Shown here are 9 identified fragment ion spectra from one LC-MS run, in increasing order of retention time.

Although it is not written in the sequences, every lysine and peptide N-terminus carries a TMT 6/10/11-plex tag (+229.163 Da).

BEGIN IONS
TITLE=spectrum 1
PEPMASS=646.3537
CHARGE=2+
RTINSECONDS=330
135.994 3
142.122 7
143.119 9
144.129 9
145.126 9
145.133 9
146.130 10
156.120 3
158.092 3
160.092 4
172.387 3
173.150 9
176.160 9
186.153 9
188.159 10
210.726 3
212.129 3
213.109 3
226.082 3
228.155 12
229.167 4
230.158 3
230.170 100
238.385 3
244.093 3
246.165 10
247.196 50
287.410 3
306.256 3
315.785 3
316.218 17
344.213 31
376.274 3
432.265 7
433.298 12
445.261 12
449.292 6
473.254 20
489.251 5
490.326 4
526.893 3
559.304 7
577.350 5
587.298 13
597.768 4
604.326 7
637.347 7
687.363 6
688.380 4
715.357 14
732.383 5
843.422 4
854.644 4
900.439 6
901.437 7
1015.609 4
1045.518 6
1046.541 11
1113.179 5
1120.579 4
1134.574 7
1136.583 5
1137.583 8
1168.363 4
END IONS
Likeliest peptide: NENQSGGK
Posterior probability: 99%
Annotated peaks:
230.170	cleaved tag
316.218	a1
344.213	b1
376.274	y1
433.298	y2
445.261	a2
473.254	b2
559.304	a3
577.350	y4
587.298	b3
637.347	precursor-H2O++
687.363	a4
688.380	y5-NH3
715.357	b4

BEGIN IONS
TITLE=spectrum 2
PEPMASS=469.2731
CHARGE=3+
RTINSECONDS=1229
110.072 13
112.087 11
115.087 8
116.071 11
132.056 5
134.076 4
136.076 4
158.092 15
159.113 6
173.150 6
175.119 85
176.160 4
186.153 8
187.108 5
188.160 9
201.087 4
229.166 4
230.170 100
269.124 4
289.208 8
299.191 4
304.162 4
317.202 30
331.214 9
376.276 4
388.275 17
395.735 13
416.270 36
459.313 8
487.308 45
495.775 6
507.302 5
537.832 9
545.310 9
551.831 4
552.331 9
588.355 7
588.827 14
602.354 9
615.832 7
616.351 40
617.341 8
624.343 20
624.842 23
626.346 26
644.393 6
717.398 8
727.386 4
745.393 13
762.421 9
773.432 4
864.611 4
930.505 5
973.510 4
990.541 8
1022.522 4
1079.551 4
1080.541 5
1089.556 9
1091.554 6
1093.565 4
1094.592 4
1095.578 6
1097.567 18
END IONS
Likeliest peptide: SVAEEKER
Posterior probability: 99%
Annotated peaks:
112.087	immonium R-NH3
158.092	y1-NH3
175.119	y1
201.087	int. AE
230.170	cleaved tag
289.208	a1
304.162	y2
317.202	b1
331.214	y3++
388.275	a2
395.735	y4++
416.270	b2
459.313	a3
487.308	b3
495.775	y6++
545.310	y7++
551.831	b6++
588.355	a4
616.351	b4
644.393	y3-NH3
717.398	a5
727.386	b5-H2O
745.393	b5
773.432	y4-NH3
973.510	y6-NH3
990.541	y6

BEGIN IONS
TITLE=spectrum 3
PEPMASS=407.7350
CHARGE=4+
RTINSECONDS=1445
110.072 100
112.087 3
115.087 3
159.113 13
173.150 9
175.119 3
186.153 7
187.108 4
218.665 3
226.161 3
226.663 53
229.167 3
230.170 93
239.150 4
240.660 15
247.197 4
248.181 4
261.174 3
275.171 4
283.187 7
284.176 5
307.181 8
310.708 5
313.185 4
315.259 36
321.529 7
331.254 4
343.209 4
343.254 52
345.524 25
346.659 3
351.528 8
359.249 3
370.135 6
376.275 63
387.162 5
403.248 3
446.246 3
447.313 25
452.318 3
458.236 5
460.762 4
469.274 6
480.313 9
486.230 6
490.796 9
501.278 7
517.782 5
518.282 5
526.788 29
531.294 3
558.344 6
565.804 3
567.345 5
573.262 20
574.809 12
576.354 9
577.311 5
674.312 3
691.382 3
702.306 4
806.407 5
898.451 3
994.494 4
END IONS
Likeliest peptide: LHSVRDDEAK
Posterior probability: 99%
Annotated peaks:
110.072	immonium H
112.087	immonium R-NH3
159.113	int. SV-CO
187.108	int. SV
230.170	cleaved tag
240.660	b2++
275.171	b3-H2O++
284.176	b3++
313.185	b6+++
315.259	a1
343.209	int. SVR
343.254	b1
351.528	b7+++
359.249	y1-NH3
376.275	y1
387.162	int. RDD
403.248	b5-NH3++
447.313	y2
452.318	a2
458.236	int. SVRD
460.762	b6-NH3++
469.274	b6++
480.313	b2
486.230	int. VRDD
517.782	b7-H2O++
518.282	b7-H2O++ isotope
526.788	b7++
531.294	y7++
558.344	y3-H2O
565.804	y8-H2O++
567.345	b3
574.809	y8++
576.354	y3
691.382	y4
806.407	y5

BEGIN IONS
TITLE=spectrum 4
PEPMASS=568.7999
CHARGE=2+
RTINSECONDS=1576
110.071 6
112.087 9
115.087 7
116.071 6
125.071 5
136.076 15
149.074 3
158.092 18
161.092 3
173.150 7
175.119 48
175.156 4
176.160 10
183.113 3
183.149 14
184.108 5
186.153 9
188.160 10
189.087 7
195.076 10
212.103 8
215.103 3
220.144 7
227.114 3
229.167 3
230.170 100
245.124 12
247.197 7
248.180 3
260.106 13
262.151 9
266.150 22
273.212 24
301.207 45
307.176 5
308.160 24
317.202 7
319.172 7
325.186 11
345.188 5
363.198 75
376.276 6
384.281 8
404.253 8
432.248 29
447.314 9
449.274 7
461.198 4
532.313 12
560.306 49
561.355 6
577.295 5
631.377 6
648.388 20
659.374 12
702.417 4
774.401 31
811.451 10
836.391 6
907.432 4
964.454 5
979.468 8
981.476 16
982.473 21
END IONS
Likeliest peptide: AMQVDTSR
Posterior probability: 99%
Annotated peaks:
112.087	immonium R-NH3
158.092	y1-NH3
161.092	int. TS-CO
175.119	y1
189.087	int. TS
215.103	int. VD
230.170	cleaved tag
245.124	y2-NH3
260.106	int. MQ
262.151	y2
273.212	a1
301.207	b1
345.188	y3-H2O
363.198	y3
404.253	a2
432.248	b2
461.198	y4-NH3
532.313	a3
560.306	b3
577.295	y5
631.377	a4
659.374	b4
774.401	b5
836.391	y7

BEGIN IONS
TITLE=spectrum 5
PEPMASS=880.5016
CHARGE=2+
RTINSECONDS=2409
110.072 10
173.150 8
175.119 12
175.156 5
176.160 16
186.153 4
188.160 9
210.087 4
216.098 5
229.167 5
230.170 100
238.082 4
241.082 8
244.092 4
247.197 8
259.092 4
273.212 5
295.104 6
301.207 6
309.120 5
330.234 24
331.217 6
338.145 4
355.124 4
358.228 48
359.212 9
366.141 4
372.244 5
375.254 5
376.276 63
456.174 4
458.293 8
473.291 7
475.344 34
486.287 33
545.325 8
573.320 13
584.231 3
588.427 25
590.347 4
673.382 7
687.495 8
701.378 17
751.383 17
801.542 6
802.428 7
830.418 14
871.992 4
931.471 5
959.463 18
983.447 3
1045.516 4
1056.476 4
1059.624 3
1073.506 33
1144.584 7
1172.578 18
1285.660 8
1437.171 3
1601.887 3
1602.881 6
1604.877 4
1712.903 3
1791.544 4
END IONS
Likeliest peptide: QQSQEENVIVK
Posterior probability: 99%
Annotated peaks:
216.098	int. QS
230.170	cleaved tag
241.082	int. EE-H2O
244.092	int. EN
259.092	int. EE
330.234	a1
358.228	b1
376.276	y1
458.293	a2
475.344	y2
486.287	b2
545.325	a3
573.320	b3
588.427	y3
673.382	a4
687.495	y4
701.378	b4
801.542	y5
802.428	a5
830.418	b5
871.992	precursor-NH3++
931.471	a6
959.463	b6
1045.516	a7
1056.476	b7-NH3
1059.624	y7
1073.506	b7
1144.584	a8
1172.578	b8
1285.660	b9

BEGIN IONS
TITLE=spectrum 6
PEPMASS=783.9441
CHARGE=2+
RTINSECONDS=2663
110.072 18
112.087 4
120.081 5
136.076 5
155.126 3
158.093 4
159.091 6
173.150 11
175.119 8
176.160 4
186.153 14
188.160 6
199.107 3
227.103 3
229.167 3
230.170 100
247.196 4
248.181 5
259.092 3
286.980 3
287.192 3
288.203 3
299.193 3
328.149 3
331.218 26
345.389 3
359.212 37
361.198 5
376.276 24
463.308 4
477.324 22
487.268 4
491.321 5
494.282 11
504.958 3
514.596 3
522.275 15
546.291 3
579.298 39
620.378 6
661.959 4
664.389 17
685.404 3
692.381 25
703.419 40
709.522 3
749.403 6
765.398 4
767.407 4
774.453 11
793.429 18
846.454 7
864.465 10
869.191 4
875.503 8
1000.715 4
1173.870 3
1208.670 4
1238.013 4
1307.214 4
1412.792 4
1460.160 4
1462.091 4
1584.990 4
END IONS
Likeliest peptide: EYGITAPETK
Posterior probability: 99%
Annotated peaks:
136.076	immonium Y
199.107	int. PE-CO
227.103	int. PE
230.170	cleaved tag
328.149	int. PET
331.218	a1
359.212	b1
376.276	y1
477.324	y2
494.282	a2
522.275	b2
579.298	b3
664.389	a4
685.404	y4-H2O
692.381	b4
703.419	y4
774.453	y5
793.429	b5
846.454	b6-H2O
864.465	b6
875.503	y6
1208.670	y9

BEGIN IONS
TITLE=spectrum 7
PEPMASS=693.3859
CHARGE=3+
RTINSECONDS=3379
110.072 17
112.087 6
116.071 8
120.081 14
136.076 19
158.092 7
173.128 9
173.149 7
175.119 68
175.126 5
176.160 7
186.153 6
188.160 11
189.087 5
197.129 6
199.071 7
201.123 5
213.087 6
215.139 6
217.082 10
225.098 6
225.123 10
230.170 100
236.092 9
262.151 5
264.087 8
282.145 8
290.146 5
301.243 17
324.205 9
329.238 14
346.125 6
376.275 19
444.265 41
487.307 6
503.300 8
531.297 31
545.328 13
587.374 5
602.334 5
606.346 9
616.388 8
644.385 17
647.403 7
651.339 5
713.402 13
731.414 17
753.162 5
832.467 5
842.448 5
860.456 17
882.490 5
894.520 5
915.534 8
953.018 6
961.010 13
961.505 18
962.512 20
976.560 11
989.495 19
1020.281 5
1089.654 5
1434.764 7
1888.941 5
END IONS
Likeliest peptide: VDSLSEELSIEKDR
Posterior probability: 99%
Annotated peaks:
112.087	immonium R-NH3
158.092	y1-NH3
173.128	int. SL-CO
175.119	y1
189.087	int. SE-CO
199.071	int. SE-H2O
201.123	int. SL
217.082	int. SE
230.170	cleaved tag
290.146	y2
301.243	a1
324.205	y3++
329.238	b1
346.125	int. SEE
444.265	b2
487.307	int. EK
503.300	a3
531.297	b3
545.328	y7++
602.334	int. EKD
616.388	a4
644.385	b4
647.403	y3
713.402	b5-H2O
731.414	b5
842.448	b6-H2O
860.456	b6
961.505	a7
962.512	a7 isotope
976.560	y6
989.495	b7
1089.654	y7
1434.764	y10

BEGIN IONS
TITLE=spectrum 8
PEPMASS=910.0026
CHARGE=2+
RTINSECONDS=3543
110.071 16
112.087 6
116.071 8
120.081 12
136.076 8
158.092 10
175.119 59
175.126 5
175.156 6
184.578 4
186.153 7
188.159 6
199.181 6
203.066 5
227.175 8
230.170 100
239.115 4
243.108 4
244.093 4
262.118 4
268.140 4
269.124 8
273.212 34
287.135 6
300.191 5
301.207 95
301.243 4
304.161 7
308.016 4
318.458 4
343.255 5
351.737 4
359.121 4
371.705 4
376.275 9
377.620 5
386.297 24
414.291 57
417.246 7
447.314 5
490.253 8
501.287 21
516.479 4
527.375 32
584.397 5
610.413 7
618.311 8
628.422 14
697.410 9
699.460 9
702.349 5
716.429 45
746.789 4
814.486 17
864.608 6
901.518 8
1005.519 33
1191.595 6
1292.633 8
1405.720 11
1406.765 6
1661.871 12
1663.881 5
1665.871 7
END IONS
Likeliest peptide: AILTADSSDSVIIER
Posterior probability: 99%
Annotated peaks:
112.087	immonium R-NH3
158.092	y1-NH3
175.119	y1
199.181	int. IL-CO
203.066	int. DS
227.175	int. IL
230.170	cleaved tag
273.212	a1
287.135	y2-NH3
300.191	int. SVI
301.207	b1
304.161	y2
386.297	a2
414.291	b2
417.246	y3
527.375	b3
610.413	b4-H2O
628.422	b4
699.460	b5
716.429	y6
814.486	b6
901.518	b7
1005.519	y9
1191.595	y11
1292.633	y12
1405.720	y13

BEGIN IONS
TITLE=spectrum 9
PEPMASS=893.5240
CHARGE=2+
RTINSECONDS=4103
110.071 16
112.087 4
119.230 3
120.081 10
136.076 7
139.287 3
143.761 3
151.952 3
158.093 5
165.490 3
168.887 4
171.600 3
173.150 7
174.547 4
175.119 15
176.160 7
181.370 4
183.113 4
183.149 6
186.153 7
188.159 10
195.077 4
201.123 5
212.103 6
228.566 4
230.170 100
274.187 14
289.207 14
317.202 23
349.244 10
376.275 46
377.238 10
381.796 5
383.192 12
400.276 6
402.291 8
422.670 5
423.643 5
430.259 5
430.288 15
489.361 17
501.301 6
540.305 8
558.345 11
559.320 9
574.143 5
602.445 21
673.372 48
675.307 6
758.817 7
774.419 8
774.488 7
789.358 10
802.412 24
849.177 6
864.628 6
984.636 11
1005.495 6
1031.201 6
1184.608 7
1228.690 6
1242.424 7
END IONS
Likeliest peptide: SLQDEPIGDLLK
Posterior probability: 99%
Annotated peaks:
230.170	cleaved tag
289.207	a1
317.202	b1
376.275	y1
383.192	int. PIGD
402.291	a2
430.288	b2
489.361	y2
558.345	b3
602.445	y3
673.372	b4
774.419	a5
774.488	y5
802.412	b5
984.636	y7
1184.608	b9
1228.690	y9

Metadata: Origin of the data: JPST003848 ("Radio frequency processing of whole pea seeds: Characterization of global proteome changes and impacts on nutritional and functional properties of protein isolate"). Taxon: Lathyrus oleraceus subsp. oleraceus. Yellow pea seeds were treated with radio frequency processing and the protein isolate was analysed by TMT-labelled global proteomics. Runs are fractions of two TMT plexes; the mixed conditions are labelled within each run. Recorded for this sample: material: seed protein isolate. Digestion enzyme: trypsin. The measurements used Q Exactive as the mass spectrometer and HCD for fragmentation.